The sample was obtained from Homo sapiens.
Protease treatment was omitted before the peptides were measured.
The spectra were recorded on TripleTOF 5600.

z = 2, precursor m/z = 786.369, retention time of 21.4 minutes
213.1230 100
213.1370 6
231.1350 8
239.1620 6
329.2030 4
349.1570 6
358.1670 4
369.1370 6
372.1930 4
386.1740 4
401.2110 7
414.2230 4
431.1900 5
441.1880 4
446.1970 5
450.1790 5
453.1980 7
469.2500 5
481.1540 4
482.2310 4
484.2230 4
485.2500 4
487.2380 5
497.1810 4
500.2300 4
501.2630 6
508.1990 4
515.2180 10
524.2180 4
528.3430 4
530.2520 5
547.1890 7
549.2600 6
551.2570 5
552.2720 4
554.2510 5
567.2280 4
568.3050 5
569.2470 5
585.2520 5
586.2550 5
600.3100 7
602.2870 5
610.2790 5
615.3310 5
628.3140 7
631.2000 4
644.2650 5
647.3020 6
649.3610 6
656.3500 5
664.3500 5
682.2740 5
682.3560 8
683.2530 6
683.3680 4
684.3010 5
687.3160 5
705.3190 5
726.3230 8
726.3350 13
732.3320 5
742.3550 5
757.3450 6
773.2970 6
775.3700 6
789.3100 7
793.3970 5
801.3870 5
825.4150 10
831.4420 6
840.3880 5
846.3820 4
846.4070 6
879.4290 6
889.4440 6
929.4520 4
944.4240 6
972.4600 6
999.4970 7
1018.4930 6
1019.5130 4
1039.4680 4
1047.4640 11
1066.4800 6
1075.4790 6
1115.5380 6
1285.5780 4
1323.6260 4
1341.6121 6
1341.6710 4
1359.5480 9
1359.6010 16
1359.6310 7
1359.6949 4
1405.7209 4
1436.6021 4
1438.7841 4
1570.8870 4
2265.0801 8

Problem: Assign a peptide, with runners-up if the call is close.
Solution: IEDAAQFATADPEPP
P(correct): 99%

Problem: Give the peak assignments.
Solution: 213.1230 y2, 1359.6010 b13, 726.3350 y7, 1018.4930 b10, 1341.6121 b13-H2O, 944.4240 y9, 846.4070 b8, 757.3450 b7-H2O, 775.3700 b7, 554.2510 y5, 610.2790 b6-H2O, 482.2310 b5-H2O, 500.2300 b5, 358.1670 b3, 929.4520 b9-H2O